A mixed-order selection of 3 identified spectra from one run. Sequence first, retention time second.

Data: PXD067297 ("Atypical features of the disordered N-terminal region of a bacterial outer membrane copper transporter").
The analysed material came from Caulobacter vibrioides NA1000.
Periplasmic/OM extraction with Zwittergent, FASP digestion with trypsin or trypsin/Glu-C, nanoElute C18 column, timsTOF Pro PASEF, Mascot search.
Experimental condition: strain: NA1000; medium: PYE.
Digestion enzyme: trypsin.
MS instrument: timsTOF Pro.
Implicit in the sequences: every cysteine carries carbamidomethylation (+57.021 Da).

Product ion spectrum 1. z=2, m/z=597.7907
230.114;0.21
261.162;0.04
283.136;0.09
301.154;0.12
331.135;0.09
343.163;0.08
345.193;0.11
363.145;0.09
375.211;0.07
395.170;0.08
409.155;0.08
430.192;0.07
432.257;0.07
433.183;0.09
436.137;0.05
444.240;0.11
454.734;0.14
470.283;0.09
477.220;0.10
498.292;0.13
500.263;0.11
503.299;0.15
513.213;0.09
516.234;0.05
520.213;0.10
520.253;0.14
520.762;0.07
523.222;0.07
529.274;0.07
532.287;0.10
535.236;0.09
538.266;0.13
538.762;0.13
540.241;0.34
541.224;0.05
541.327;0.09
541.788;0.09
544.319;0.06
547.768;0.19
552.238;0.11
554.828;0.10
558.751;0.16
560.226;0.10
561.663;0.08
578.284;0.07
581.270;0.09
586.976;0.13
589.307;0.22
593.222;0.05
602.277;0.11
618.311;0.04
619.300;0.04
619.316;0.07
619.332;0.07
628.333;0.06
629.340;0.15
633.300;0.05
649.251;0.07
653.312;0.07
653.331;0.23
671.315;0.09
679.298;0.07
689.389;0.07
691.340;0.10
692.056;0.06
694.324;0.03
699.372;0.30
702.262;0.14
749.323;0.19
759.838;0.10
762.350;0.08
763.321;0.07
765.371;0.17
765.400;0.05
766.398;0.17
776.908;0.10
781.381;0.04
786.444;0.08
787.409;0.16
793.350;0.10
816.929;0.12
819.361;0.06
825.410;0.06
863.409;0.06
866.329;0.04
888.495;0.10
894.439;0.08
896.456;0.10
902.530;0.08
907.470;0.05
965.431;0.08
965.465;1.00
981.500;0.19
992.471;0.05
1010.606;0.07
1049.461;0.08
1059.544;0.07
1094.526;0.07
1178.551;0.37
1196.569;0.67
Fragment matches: y3 +WVK = 432.257, y4 +A = 503.299, y6 +FD = 765.400, y7 +E = 894.439, y8 +A = 965.465, b2 +TQ = 230.114, b3 +A = 301.154, b4 +E = 430.192, b7 +FDA = 763.321, y9-H2O^2 = 538.266, y9-NH3^2 = 538.762, b3-H2O = 283.136, b5-NH3 = 560.226
Candidate sequences:
1. TQAEFDAWVK (probable, 95%)
Retention time: 34.9 min

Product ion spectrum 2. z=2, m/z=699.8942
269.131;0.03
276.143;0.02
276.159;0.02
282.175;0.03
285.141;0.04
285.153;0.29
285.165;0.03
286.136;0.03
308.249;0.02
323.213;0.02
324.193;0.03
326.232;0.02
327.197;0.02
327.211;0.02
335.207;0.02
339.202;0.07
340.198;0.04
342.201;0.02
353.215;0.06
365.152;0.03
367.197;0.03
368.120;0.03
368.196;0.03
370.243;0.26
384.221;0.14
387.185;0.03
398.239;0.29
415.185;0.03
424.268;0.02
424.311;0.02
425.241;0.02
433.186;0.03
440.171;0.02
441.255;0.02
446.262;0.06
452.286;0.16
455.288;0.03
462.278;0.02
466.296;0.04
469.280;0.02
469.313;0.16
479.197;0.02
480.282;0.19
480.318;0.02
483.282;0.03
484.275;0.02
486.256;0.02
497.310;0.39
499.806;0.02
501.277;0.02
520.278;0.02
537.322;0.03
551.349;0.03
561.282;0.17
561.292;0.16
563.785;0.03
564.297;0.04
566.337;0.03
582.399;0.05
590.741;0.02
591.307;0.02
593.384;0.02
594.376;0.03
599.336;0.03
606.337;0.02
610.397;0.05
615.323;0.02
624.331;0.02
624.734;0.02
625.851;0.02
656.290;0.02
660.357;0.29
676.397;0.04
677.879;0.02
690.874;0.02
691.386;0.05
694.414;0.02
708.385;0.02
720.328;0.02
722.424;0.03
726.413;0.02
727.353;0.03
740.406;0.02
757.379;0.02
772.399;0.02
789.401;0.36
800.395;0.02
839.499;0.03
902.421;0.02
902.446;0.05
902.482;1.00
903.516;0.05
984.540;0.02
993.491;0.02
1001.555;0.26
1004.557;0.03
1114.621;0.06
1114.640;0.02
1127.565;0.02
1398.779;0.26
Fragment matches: y2 +EK = 276.159, y4 +GL = 446.262, y5 +N[Deamidated] = 561.292, y6 +V = 660.357, y7 +E = 789.401, y8 +L = 902.482, y9 +V = 1001.555, y9^2 = 501.277, y10 +L = 1114.640, b3 +LGN = 285.153, b4 +L = 398.239, b5 +V = 497.310, b6 +L = 610.397, y9-NH3 = 984.540, y11-NH3^2 = 606.337, b5-NH3 = 480.282, a4 = 370.243, a5 = 469.313, a6 = 582.399, parent-NH3^2 = 691.386, parent = 1398.779, VLE-H2O internal = 324.193, VLE internal = 342.201, N[Deamidated]GLE internal = 415.185, LVLE internal = 455.288
Candidate sequences:
1. LGNLVLEVN[Deamidated]GLEK (secure, 99%)
Retention time: 42.1 min

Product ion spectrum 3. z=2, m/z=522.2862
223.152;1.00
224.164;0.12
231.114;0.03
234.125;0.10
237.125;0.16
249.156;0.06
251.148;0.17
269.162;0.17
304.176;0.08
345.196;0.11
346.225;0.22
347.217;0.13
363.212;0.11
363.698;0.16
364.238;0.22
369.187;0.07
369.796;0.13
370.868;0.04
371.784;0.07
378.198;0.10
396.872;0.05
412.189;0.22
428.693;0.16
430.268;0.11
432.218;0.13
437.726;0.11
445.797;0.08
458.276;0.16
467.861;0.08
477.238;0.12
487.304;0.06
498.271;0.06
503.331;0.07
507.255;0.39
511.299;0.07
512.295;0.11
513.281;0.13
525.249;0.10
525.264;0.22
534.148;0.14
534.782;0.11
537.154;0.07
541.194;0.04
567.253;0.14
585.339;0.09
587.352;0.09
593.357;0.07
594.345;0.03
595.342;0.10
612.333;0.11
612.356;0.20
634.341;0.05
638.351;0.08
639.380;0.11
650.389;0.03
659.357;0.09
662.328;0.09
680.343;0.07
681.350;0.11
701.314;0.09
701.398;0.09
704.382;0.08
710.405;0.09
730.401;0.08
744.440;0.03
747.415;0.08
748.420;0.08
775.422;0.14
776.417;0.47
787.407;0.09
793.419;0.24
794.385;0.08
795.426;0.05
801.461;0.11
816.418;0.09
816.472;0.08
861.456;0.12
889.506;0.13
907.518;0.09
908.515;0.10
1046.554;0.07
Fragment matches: y2 +LH = 269.162, y3 +Y = 432.218, y5 +FT = 680.343, y6 +L = 793.419, b2 +HI = 251.148, b3 +L = 364.238, b4 +F = 511.299, b5 +T = 612.356, b6 +Y = 775.422, y5-H2O = 662.328, b3-H2O = 346.225, b5-H2O = 594.345, a2 = 223.152, parent-H2O^2 = 513.281, FTY internal = 412.189
Candidate sequences:
1. HILFTYLH (probable, 90%)
Retention time: 36.0 min